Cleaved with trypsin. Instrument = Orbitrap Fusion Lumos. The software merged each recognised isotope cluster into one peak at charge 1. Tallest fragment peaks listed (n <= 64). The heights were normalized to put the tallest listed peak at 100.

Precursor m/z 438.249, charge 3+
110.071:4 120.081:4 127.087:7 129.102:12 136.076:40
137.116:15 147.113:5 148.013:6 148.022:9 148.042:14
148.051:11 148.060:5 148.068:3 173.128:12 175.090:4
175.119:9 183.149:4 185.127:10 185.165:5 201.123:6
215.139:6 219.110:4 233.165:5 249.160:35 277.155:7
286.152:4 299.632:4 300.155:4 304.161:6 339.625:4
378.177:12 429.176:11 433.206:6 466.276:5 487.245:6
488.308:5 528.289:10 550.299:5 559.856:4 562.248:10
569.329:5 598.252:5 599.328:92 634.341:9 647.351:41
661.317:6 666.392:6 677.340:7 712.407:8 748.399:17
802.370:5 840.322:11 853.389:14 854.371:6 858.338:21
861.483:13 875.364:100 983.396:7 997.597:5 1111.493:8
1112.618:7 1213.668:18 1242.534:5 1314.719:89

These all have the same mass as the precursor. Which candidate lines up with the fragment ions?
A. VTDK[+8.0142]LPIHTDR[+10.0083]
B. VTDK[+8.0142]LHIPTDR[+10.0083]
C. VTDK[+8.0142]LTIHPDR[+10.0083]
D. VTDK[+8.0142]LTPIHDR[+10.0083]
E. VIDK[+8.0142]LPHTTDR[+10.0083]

D; VTDK[+8.0142]LTPIHDR[+10.0083].

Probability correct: 99%
Fragment matches: 110.071: imm. H, 173.128: a2, 185.127: y1, 201.123: b2, 219.110: y3(2+), 300.155: y2, 550.299: y4, 647.351: y5, 666.392: b6, 748.399: y6, 861.483: y7, 997.597: y8, 1112.618: y9, 1213.668: y10